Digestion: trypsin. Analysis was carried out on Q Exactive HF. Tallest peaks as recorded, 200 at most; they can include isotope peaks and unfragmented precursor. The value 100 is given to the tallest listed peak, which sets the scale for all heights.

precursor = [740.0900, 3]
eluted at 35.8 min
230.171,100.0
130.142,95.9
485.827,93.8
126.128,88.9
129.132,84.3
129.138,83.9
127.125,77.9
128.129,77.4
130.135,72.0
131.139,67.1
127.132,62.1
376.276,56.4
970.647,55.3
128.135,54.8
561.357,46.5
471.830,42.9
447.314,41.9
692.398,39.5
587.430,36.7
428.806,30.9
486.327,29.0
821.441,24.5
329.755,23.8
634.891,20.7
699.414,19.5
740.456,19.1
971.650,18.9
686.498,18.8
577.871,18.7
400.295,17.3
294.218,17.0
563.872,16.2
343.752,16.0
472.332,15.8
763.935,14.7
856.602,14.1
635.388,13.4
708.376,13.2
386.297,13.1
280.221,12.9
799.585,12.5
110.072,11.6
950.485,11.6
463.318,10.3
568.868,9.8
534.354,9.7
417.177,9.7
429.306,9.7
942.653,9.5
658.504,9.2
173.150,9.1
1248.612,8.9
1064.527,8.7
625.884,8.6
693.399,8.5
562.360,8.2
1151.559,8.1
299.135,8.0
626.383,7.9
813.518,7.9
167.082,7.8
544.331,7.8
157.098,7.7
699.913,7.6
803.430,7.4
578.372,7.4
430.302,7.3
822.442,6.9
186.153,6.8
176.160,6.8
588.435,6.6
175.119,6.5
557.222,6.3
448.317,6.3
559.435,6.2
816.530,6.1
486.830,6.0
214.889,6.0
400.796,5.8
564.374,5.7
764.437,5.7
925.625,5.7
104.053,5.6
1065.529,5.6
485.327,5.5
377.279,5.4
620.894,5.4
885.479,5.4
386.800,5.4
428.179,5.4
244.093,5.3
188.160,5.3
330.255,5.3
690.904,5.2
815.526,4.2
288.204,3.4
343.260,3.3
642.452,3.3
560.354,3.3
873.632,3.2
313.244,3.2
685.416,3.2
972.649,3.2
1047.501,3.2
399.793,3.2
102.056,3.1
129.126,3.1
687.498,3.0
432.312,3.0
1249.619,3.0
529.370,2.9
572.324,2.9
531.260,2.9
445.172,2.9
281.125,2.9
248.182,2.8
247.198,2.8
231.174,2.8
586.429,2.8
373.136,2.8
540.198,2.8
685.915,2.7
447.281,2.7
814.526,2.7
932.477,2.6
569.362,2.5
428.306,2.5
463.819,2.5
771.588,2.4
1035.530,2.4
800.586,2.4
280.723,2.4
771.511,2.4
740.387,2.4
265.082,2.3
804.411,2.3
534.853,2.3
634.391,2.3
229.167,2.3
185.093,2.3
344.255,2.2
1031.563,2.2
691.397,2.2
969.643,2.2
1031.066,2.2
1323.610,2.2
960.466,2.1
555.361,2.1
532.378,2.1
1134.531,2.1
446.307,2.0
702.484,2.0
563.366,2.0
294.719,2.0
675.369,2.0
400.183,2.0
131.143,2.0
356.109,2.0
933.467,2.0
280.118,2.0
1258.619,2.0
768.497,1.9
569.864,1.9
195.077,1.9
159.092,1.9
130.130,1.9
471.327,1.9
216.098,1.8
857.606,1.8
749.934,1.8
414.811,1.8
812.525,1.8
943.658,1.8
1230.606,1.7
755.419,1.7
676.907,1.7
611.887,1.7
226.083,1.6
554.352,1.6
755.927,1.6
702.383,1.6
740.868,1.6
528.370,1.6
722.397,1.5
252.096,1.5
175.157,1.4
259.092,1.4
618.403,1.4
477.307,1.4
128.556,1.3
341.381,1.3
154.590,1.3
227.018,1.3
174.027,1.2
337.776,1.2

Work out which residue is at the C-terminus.
It is lysine (K).

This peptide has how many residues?
Peptide length = 14 residues.

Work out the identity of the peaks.
y1 = 376.276 | y2 = 447.314 | y3 = 561.357 | y4 = 692.398 | y5 = 821.441 | y6 = 950.485 | y7 = 1064.527 | y8 = 1151.559 | y9 = 1248.612 | b1 = 587.430 | b1^2+ = 294.218 | b2 = 686.498 | b2^2+ = 343.752 | b3 = 799.585 | b3^2+ = 400.295 | b4 = 856.602 | b4^2+ = 428.806 | b5 = 970.647 | b5^2+ = 485.827 | b6^2+ = 534.354 | b7^2+ = 577.871 | b8^2+ = 634.891 | b9^2+ = 699.414 | b10^2+ = 763.935 | y2-18 = 429.306 | y3-17 = 544.331 | y4-17 = 675.369 | y5-18 = 803.430 | y5-17 = 804.411 | y6-18 = 932.477 | y7-17 = 1047.501 | y8-17 = 1134.531 | y9-18 = 1230.606 | b7-18^2+ = 568.868 | b7-17^2+ = 569.362 | b8-18^2+ = 625.884 | b9-17^2+ = 690.904 | b10-17^2+ = 755.419 | a1 = 559.435 | a2 = 658.504 | a3 = 771.588 | a5 = 942.653 | internal PS-28 = 157.098 | internal PS-18 = 167.082 | internal PS = 185.093 | internal NE-28 = 216.098 | internal NE-18 = 226.083 | internal NE = 244.093 | internal EE = 259.092 | internal NPS-18 = 281.125 | internal NPS = 299.135 | internal NEE = 373.136 | internal PSNE = 428.179 | internal PSNEE = 557.222 | Imm-E = 102.056 | Imm-M = 104.053 | tag ion = 230.171 | reporter = 126.128 | reporter = 127.125 | reporter = 127.132 | reporter = 128.129 | reporter = 128.135 | reporter = 129.126 | reporter = 129.132 | reporter = 129.138 | reporter = 130.130 | reporter = 130.135 | reporter = 130.142 | reporter = 131.139 | reporter = 131.143 | tag ion isotope = 231.174 | b1^2+ isotope = 294.719 | b2^2+ isotope = 344.255 | y1 isotope = 377.279 | b3^2+ isotope = 400.796 | y2 isotope = 448.317 | b5^2+ isotope = 486.327 | b5^2+ 2nd isotope = 486.830 | b6^2+ isotope = 534.853 | y3 isotope = 562.360 | y3 2nd isotope = 563.366 | b7-17^2+ isotope = 569.864 | b7^2+ isotope = 578.372 | b1 isotope = 588.435 | b8-18^2+ isotope = 626.383 | b8^2+ isotope = 635.388 | b2 isotope = 687.498 | y4 isotope = 693.399 | b9^2+ isotope = 699.913 | b10-17^2+ isotope = 755.927 | b10^2+ isotope = 764.437 | b3 isotope = 800.586 | y5 isotope = 822.442 | b4 isotope = 857.606 | a5 isotope = 943.658 | b5 isotope = 971.650 | b5 2nd isotope = 972.649 | y7 isotope = 1065.529 | y9 isotope = 1249.619

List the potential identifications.
1. [+229.1629]-K[+229.1629]VLGNPSNEEMNAK[+229.1629] (99%)